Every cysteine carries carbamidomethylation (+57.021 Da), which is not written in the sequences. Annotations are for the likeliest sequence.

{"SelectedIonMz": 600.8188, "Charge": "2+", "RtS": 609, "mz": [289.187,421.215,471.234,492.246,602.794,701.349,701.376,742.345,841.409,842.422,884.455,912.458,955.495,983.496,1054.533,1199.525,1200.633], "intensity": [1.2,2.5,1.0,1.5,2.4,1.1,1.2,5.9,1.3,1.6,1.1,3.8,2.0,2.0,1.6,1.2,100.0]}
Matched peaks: 289.187 -> y3 | 471.234 -> b4 | 742.345 -> b7 | 841.409 -> b8 | 421.215 -> b8++ | 912.458 -> b9 | 983.496 -> b10 | 492.246 -> b10++ | 1054.533 -> b11 | 955.495 -> y10-H2O | 1200.633 -> precursor
Possible identities: {"ARQDEAAVAAAK": 0.99}
Elemental formula: C49H85N17O18
Theoretical neutral mass: 1199.6258 Da
Share of listed intensity explained: 94%
Bonds covered: 6 of 11
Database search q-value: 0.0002
Species: Caulobacter vibrioides
Precursor neutral mass: 1199.623 Da

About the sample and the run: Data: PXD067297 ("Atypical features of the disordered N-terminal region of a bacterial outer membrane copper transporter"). Biological source: Caulobacter vibrioides NA1000. Recorded for this sample: strain: NA1000; medium: PYE. The protein sample was treated with trypsin for digestion. The mass spectrometer used for acquisition was timsTOF Pro.